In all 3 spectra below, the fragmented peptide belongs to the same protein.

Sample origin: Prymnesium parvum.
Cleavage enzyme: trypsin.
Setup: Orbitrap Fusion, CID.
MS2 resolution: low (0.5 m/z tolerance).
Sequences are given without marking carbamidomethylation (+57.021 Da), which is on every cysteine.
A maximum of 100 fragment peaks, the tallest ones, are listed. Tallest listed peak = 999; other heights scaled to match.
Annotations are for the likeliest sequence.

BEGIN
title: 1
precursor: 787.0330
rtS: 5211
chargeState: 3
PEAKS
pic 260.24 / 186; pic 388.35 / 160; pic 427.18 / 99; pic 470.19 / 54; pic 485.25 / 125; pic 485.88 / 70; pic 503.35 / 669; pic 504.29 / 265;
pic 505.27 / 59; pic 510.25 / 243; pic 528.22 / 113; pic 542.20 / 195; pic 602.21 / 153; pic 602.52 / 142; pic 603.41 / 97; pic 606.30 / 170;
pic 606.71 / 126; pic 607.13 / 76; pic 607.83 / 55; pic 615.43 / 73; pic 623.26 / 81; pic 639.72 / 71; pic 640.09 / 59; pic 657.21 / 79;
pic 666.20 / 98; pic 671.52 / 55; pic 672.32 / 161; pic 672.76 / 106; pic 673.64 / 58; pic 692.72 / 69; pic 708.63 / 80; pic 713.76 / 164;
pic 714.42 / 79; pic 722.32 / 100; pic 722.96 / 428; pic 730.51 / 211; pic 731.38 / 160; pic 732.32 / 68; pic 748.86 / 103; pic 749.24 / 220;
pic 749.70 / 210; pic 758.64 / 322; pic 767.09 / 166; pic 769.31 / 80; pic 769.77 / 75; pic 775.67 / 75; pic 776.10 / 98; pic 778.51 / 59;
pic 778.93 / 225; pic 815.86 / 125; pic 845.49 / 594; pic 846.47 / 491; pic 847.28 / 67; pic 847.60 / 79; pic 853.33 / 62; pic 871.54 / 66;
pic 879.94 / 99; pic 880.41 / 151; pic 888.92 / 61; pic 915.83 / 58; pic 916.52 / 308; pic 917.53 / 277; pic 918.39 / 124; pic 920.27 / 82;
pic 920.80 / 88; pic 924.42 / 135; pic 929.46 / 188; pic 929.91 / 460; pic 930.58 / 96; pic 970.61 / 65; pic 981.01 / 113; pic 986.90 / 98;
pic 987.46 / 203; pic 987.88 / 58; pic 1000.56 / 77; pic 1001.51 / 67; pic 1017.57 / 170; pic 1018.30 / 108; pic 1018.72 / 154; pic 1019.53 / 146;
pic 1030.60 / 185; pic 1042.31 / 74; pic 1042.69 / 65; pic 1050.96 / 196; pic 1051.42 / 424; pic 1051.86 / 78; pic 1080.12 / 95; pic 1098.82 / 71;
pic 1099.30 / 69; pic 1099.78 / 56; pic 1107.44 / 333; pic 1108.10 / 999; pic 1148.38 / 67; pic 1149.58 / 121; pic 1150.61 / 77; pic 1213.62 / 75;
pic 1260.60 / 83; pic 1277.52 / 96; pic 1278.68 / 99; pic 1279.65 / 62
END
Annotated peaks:
- 260.24: y2
- 388.35: y3
- 503.35: y4
- 602.52: y5
- 730.51: y6
- 845.49: y7
- 916.52: y8
- 1017.57: y9
- 1277.52: y11
- 470.19: b5
- 606.30: b12++
- 722.32: b14++
- 1107.44: b21++
- 1000.56: y9-NH3
- 1260.60: y11-NH3
- 880.41: b9-H2O
- 748.86: b15-H2O++
- 485.25: b10++ or y4-H2O
- 504.29: y4 M+1
Top candidate: AGGHFGDQQAIEMTADQVDQLK, 0.99

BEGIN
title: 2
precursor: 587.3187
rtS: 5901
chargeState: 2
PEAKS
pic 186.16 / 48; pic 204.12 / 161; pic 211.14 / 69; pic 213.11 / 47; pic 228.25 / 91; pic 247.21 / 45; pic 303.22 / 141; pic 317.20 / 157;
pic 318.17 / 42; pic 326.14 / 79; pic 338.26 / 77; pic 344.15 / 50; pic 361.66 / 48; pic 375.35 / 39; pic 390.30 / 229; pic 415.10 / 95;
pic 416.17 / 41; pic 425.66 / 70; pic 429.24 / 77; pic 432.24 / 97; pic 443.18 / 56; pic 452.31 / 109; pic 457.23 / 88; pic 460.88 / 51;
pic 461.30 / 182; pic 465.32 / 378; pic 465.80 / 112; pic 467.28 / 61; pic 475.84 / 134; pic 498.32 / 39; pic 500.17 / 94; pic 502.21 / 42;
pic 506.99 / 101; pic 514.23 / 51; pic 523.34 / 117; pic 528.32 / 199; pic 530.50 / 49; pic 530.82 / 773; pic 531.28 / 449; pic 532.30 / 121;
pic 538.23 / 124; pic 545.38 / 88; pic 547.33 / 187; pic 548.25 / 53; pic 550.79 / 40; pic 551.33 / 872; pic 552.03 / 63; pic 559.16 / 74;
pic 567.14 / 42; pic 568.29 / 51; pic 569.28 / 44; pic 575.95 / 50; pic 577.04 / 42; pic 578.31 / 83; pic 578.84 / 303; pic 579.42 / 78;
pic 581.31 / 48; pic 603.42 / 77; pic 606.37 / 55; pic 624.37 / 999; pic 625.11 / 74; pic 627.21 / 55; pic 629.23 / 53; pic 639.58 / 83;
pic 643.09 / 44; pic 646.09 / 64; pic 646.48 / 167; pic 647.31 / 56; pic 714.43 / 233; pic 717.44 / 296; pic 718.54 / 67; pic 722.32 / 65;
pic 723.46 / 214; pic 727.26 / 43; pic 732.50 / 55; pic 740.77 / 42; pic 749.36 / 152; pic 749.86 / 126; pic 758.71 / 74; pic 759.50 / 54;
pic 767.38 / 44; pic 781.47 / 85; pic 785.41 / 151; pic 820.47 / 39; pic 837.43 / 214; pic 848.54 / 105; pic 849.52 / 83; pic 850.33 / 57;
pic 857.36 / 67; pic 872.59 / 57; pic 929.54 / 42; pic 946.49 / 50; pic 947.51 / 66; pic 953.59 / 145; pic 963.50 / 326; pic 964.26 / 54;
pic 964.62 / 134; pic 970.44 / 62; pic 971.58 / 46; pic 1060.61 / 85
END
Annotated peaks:
- 204.12: y2
- 317.20: y3
- 547.33: y5
- 646.48: y6
- 717.44: y7
- 848.54: y8
- 963.50: y9
- 1060.61: y10
- 530.82: y10++
- 211.14: b2
- 326.14: b3
- 457.23: b4
- 528.32: b5
- 857.36: b8
- 970.44: b9
- 186.16: y2-H2O
- 946.49: y9-NH3
- 429.24: a4
- 578.31: precursor-H2O++
- 548.25: y5 M+1
- 647.31: y6 M+1
- 718.54: y7 M+1
- 971.58: b9 M+1
Top candidate: LPDMAVMVLGK, 0.99

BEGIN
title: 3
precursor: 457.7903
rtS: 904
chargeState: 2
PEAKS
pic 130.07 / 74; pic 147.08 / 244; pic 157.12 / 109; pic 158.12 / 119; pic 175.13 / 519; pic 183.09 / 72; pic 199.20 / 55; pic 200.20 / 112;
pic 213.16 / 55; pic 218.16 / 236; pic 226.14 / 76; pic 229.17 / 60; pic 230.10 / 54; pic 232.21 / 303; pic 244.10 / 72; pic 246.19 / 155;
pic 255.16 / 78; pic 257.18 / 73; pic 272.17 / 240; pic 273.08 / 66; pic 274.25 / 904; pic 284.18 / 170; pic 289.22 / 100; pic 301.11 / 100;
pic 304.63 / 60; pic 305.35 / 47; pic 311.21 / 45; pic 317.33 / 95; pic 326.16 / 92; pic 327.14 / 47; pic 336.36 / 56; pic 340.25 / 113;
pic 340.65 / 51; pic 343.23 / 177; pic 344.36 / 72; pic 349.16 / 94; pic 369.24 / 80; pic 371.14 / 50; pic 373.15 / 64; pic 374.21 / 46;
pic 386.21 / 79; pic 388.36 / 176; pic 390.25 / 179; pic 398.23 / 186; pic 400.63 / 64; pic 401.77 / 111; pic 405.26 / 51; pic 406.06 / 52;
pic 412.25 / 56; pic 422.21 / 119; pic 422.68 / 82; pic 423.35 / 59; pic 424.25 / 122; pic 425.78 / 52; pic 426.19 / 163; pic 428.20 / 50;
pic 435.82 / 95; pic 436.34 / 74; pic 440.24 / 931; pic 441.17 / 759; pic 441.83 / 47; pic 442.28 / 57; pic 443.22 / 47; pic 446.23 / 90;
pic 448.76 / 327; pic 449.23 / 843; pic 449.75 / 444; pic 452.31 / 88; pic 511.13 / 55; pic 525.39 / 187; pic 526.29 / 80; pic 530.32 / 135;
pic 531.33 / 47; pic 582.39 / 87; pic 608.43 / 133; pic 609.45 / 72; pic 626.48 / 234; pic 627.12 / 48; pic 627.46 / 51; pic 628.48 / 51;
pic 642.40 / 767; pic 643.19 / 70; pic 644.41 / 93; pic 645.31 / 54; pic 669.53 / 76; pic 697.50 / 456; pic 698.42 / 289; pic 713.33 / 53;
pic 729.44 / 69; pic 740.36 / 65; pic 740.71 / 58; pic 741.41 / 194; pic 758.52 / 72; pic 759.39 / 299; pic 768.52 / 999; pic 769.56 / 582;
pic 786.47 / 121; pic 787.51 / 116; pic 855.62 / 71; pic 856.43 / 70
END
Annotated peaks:
- 147.08: y1
- 218.16: y2
- 289.22: y3
- 390.25: y4
- 758.52: y8
- 369.24: b3
- 426.19: b4
- 525.39: b5
- 626.48: b6
- 697.50: b7
- 768.52: b8
- 200.20: y2-H2O
- 272.17: y3-NH3
- 608.43: b6-H2O
- 449.23: precursor-H2O++
- 526.29: b5 M+1
- 769.56: b8 M+1
Top candidate: RIVGVTAAK, 0.99

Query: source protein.
Alanine--tRNA ligase (AB1Y20_018732, A0AB34JSZ8).

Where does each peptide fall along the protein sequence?
AGGHFGDQQAIEMTADQVDQLK (568-589), RIVGVTAAK (860-868), LPDMAVMVLGK (984-994).

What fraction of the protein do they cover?
The protein has 1061 residues and they cover 42 of them (4%).